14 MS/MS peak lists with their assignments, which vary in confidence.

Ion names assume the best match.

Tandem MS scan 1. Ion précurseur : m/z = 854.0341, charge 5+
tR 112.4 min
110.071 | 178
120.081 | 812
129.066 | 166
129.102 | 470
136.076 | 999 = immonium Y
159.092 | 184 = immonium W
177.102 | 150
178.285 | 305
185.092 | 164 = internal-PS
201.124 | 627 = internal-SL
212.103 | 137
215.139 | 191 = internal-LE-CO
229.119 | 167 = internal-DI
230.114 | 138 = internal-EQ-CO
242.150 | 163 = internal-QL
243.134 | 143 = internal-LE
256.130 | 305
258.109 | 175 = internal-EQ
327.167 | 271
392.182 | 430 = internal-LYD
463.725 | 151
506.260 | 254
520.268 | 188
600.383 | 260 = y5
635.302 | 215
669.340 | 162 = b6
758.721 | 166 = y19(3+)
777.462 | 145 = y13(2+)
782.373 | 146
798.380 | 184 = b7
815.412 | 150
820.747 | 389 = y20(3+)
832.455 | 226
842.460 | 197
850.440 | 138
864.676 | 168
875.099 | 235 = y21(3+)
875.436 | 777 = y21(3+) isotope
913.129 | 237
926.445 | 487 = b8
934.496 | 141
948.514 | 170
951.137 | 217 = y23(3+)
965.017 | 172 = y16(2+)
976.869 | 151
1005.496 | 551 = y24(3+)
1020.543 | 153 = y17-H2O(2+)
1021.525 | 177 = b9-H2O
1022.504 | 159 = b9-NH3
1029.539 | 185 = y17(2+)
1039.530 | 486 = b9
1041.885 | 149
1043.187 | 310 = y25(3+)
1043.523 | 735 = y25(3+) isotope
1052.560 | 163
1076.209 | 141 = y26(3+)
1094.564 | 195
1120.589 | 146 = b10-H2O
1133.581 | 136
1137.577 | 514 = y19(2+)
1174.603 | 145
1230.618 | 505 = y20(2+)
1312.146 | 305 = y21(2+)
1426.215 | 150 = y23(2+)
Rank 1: QPGC[+57.0215]LLEQLVLYDIYWSEEMEDRLQALEKDKPSLR isolated at M+1
Certainty: 0.90
Calculated mass: 4264.1184 Da | Order not fixed by the main ion series: Q1-L6, D13-I14, S17-E18, M20-D22, R23-D30, K31-R35

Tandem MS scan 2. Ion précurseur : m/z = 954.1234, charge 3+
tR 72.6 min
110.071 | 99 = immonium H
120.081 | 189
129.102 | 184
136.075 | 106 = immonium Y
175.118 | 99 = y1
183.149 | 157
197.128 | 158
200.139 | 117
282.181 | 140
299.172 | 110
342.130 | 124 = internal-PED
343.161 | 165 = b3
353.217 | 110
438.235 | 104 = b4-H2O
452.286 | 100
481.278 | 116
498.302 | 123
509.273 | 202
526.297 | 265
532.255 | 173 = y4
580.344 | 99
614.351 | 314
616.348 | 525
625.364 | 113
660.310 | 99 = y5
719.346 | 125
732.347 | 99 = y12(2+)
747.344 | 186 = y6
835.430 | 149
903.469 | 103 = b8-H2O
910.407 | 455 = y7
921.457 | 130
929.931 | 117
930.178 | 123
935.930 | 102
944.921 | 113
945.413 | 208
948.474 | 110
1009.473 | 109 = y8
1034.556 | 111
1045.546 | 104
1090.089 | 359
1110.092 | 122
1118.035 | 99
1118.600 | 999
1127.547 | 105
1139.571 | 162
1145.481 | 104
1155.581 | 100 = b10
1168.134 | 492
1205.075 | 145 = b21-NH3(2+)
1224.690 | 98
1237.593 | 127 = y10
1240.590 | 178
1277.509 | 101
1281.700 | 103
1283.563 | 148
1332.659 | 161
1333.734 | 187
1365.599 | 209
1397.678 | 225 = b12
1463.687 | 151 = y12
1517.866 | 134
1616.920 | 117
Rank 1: N[+0.9840]LNIINTHAYNQPEDLVYSQPEMR
Certainty: 0.55
Other contenders: NLN[+0.9840]IINTHAYNQPEDLVYSQPEMR, 0.30

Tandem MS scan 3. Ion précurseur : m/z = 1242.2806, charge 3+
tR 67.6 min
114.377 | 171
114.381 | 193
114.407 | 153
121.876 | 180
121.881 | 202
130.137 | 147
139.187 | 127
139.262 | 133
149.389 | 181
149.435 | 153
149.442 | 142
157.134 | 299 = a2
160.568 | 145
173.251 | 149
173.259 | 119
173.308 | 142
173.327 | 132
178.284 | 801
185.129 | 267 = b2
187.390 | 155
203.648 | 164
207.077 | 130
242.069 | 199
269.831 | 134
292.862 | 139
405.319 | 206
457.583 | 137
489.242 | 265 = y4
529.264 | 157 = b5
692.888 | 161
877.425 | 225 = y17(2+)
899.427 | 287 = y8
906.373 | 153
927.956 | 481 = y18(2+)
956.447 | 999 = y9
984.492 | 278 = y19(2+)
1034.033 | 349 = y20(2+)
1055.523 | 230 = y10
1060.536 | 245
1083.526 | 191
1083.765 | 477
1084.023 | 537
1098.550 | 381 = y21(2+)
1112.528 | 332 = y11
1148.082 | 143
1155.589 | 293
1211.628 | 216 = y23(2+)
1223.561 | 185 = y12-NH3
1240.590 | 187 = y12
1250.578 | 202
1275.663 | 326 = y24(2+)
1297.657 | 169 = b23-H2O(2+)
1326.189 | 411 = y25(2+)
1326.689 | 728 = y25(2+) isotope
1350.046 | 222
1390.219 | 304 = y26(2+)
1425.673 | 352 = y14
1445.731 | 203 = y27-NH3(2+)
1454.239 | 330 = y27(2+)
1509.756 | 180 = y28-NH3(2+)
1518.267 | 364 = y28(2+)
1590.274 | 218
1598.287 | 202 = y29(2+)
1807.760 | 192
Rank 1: ALESQC[+57.0215]QQQTQLIEVLTAEKGQQGVGPPTDNEAR isolated at M+1
Certainty: 0.99
Calculated mass: 3722.8170 Da | Order not fixed by the main ion series: A1-L2, E3-Q5, A18-K20, G21-Q22, P27-D30, N31-R34

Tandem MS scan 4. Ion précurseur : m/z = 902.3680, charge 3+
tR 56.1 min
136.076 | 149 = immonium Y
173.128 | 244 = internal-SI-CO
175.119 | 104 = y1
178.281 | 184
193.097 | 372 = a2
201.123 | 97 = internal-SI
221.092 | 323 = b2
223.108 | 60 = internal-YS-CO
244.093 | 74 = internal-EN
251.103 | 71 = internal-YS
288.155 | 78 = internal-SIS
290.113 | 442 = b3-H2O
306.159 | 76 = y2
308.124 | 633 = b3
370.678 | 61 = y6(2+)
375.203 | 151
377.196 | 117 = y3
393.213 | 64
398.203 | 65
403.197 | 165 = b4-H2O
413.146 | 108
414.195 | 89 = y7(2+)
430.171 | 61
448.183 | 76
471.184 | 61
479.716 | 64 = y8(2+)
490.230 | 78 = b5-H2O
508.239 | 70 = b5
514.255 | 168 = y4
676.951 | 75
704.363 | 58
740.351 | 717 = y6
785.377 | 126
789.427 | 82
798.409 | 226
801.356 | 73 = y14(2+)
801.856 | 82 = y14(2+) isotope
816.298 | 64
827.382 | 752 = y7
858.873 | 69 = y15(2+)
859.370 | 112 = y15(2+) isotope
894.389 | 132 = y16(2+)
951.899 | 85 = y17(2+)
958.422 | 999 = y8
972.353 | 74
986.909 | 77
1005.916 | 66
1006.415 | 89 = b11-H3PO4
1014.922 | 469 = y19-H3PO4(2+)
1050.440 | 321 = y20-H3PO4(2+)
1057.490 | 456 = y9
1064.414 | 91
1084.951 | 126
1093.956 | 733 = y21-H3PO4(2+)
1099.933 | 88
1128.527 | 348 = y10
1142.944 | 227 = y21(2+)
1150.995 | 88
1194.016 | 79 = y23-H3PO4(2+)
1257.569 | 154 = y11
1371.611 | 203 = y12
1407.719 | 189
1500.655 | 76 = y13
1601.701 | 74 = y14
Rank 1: GYSISAGS[+79.9663]DADTENEAVMSPEHAMR
Certainty: 0.95
Calculated mass: 2704.0782 Da | Order not fixed by the main ion series: G1-Y2, A6-S8, P20-E21

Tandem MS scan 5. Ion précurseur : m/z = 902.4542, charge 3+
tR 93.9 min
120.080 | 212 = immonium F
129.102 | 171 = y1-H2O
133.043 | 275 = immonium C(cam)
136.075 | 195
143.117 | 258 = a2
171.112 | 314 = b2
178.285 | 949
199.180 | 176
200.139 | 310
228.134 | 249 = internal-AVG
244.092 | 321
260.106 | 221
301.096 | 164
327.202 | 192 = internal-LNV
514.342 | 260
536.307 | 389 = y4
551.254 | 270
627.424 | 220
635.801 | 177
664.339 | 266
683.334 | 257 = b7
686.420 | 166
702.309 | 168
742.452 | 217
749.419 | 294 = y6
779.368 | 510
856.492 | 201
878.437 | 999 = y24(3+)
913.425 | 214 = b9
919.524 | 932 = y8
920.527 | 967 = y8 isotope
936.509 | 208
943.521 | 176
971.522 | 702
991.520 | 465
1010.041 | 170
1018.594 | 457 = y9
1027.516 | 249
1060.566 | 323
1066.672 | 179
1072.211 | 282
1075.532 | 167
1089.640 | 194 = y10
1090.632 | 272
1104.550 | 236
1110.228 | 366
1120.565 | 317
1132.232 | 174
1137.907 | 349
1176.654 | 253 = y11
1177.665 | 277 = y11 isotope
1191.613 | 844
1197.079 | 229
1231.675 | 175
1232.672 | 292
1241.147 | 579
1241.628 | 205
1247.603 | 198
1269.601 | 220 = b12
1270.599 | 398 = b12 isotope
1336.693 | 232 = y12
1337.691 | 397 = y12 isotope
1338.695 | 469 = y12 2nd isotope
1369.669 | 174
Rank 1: AVENPTATEIQDVC[+57.0215]SAVGLNVFLEK isolated at M+1
Certainty: 0.90
Calculated mass: 2703.3425 Da | Order not fixed by the main ion series: E3-A7, T8-E9, I10-D12, G18-L19, N20-V21, F22-K25

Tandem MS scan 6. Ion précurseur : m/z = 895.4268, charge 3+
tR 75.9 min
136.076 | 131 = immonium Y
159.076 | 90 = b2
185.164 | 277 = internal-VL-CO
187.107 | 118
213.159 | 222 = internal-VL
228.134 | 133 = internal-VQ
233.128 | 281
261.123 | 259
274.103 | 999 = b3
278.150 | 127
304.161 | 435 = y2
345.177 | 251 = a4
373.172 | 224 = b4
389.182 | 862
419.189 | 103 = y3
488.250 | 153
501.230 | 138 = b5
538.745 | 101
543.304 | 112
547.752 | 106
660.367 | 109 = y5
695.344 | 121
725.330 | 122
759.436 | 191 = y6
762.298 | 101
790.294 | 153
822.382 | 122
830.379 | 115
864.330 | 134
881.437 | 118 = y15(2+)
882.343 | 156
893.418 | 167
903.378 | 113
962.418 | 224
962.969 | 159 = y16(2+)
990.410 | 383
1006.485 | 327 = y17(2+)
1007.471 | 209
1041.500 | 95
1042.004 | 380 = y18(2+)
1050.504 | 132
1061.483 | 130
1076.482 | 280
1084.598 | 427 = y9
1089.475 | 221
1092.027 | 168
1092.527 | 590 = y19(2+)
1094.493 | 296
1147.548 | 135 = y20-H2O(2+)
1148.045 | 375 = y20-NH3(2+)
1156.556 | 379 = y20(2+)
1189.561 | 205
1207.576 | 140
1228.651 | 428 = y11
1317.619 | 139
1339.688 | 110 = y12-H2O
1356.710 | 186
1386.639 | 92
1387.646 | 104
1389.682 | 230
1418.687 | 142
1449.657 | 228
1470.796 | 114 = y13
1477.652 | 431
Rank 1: TGDVQTASYC[+57.0215]MLQ[+0.9840]GSPLDVLKDER
Certainty: 0.40

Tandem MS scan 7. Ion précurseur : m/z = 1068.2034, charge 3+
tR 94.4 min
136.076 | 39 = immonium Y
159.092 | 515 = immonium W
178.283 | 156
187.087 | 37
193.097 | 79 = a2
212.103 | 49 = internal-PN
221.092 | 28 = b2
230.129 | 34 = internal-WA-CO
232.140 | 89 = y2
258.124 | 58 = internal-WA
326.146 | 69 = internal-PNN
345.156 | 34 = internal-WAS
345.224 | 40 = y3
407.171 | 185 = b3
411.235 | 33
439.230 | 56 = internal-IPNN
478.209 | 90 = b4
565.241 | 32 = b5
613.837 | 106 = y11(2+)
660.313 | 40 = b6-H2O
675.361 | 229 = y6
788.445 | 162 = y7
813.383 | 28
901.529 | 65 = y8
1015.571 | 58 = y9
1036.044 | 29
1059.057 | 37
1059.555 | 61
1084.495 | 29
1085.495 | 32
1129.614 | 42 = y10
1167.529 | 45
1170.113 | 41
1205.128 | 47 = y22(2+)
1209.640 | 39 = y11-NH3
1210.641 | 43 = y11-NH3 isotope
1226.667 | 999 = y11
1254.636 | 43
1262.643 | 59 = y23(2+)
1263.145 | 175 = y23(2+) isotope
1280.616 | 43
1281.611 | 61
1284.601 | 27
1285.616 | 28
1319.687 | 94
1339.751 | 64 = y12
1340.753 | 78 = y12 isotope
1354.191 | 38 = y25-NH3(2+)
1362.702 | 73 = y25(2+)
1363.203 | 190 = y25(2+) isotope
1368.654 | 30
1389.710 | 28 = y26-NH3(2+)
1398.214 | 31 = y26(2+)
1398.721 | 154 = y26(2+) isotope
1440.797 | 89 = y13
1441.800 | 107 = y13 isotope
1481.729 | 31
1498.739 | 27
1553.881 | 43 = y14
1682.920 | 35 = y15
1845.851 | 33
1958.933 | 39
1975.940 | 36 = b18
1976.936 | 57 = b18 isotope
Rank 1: GYWASLDASTQTTHELTIPNNLIGC[+57.0215]IIGR isolated at M+1
Certainty: 0.50
Other contenders: GYWASLDASTQ[+0.9840]TTHELTIPNNLIGC[+57.0215]IIGR, 0.35

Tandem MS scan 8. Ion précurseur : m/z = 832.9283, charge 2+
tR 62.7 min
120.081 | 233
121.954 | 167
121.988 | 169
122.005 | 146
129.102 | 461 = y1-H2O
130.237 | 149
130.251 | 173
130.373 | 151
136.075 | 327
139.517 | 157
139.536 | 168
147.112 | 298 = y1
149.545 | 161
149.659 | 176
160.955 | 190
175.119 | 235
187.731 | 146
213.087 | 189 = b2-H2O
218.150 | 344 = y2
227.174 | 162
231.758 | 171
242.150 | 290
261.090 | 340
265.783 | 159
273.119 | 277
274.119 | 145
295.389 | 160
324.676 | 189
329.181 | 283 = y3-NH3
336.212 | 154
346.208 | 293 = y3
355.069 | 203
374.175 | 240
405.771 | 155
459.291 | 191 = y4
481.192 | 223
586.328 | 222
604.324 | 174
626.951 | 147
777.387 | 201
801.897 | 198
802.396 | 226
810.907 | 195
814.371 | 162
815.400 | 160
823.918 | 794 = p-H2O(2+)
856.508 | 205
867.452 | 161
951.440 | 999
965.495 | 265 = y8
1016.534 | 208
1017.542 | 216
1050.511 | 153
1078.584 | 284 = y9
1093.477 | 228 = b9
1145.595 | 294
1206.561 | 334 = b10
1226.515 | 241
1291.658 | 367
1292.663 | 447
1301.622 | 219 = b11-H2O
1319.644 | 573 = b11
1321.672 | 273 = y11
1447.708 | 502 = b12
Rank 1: ETLDQINQELIQAK + a sodium ion in place of a proton (+21.982 Da) (site open)
Certainty: 0.90

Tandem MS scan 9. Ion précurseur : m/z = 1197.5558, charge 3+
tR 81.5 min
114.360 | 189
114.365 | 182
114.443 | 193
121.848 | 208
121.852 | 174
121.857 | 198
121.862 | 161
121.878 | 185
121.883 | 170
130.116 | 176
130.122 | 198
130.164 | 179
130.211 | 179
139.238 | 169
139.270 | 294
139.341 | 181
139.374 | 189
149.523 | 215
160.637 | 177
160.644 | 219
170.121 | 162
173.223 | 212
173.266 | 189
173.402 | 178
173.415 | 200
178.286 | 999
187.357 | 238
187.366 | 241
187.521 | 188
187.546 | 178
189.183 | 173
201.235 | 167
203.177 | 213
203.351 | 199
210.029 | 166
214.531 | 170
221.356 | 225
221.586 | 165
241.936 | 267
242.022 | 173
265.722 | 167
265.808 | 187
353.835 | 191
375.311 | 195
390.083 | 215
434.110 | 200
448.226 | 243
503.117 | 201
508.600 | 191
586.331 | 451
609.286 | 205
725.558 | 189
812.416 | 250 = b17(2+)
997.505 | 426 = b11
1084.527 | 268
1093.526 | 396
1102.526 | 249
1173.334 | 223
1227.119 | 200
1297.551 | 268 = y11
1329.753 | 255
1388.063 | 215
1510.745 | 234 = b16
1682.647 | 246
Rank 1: GGAVAADGRIEPGDMLLQVNDVN[+0.9840]FENMSNDDAVR
Certainty: 0.25
Other contenders: GGAVAADGRIEPGDMLLQVN[+0.9840]DVNFENMSNDDAVR, 0.20; GGAVAADGRIEPGDMLLQVNDVNFENMSNDDAVR isolated at M+1, 0.05

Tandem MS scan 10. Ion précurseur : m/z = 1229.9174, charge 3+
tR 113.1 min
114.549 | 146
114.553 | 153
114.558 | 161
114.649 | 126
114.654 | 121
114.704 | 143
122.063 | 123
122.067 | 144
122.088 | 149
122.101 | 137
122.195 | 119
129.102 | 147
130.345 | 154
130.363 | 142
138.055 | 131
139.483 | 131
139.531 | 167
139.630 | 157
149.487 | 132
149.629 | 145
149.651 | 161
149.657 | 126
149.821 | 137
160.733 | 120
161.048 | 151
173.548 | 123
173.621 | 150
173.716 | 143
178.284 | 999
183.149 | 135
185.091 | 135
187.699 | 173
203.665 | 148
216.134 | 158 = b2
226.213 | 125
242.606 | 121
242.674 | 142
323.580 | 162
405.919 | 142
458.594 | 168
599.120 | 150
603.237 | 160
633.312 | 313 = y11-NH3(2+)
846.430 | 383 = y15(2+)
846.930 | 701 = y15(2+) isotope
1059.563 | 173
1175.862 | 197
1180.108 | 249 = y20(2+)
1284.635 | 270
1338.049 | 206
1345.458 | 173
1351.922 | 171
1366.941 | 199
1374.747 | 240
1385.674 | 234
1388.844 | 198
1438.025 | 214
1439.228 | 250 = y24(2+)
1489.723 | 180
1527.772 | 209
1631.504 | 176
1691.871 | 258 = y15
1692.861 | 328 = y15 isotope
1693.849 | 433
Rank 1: KSGYQ[+0.9840]DMPEYENFRHLLQAPVDDAQEILHSR
Certainty: 0.20
Other contenders: KSGYQDMPEYENFRHLLQAPVDDAQEILHSR isolated at M+1, 0.10

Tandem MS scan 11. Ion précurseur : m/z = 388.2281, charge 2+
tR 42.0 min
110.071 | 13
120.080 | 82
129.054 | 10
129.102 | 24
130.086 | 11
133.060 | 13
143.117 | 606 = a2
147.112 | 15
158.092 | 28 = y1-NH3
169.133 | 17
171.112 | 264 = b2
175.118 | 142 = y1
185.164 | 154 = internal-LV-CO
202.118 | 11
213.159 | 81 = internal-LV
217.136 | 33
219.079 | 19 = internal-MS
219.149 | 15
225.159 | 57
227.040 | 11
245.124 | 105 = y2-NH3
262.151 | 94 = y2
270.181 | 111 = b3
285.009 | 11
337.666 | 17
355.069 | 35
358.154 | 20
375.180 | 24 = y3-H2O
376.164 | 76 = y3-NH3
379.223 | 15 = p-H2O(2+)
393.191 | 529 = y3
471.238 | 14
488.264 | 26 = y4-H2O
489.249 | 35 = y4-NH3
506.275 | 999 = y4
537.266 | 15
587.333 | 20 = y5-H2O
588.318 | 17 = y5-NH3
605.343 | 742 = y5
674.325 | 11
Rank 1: GLVLMSR
Certainty: 0.99
Calculated mass: 774.4422 Da | Order not fixed by the main ion series: G1-L2

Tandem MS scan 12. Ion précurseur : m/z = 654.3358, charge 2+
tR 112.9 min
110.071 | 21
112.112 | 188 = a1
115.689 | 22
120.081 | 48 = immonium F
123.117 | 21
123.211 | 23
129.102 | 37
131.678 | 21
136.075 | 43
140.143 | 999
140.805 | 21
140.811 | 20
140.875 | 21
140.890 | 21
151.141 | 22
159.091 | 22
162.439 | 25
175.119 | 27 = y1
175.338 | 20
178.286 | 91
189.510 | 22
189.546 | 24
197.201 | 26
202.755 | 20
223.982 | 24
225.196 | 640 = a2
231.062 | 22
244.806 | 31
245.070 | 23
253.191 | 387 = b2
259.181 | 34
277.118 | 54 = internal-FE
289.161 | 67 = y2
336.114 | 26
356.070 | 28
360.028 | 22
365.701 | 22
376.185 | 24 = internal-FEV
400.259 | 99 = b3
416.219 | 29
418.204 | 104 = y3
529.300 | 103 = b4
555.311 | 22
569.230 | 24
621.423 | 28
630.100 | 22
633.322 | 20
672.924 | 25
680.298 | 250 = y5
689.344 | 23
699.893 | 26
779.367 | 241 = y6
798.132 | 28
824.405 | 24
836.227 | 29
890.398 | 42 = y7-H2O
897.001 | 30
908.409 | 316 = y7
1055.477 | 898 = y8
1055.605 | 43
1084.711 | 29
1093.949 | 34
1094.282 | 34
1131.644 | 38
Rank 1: [+26.0157]-LLFEVFDENR
Certainty: 0.85
Calculated mass: 1306.6558 Da | Order not fixed by the main ion series: L1-L2, F6-D7

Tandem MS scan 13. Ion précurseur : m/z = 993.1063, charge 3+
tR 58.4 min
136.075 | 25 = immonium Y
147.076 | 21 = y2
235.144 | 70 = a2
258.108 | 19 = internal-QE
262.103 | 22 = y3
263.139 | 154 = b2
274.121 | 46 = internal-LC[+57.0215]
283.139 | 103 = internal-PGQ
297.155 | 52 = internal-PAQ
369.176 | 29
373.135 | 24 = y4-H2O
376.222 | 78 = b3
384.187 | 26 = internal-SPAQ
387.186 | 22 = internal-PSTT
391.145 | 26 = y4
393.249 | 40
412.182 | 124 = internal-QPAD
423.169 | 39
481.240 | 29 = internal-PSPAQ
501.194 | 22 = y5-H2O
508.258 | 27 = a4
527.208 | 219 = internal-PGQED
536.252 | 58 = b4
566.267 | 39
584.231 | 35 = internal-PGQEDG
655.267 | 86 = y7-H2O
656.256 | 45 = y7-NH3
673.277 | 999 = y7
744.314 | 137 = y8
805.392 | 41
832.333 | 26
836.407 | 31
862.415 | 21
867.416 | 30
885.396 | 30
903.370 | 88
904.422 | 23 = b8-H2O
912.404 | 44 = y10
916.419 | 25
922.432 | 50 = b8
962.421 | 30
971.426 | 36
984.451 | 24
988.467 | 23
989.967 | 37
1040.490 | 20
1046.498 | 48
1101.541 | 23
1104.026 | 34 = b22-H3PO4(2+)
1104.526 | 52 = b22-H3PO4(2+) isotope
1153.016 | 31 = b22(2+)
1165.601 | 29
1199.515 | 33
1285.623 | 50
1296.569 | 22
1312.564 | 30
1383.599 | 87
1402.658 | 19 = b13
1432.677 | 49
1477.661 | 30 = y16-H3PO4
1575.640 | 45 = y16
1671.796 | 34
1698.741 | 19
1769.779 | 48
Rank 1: YVLC[+57.0215]PSTTPSPAQPADRGS[+79.9663]PAAPGQEDGA
Certainty: 0.80

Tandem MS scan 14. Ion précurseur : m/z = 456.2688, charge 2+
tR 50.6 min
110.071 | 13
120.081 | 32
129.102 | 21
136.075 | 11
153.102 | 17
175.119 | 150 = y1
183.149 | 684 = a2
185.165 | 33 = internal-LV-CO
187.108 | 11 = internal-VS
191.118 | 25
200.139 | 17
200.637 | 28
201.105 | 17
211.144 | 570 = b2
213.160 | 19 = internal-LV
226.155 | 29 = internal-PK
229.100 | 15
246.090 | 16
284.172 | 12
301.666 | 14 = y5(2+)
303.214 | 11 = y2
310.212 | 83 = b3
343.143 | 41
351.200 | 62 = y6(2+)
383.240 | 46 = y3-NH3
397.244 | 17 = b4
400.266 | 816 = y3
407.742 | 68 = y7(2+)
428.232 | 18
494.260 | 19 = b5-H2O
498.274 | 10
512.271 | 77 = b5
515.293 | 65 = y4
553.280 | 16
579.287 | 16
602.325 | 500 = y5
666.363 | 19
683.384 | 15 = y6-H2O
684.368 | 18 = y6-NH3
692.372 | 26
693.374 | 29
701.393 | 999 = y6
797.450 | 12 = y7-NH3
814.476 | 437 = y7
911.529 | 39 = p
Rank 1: PLVSDPKR
Certainty: 0.99
Calculated mass: 910.5236 Da | Order not fixed by the main ion series: none

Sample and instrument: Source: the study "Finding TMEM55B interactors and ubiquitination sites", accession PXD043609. Material from Homo sapiens was analysed. Experimental condition: strain: U2OS; material: cells; genotype: overexpression of TMEM55B-GFP; extract: GFP immunoprecipitation, gel bands. The protease used was trypsin. Instrument: Orbitrap Fusion Lumos; fragmentation: HCD.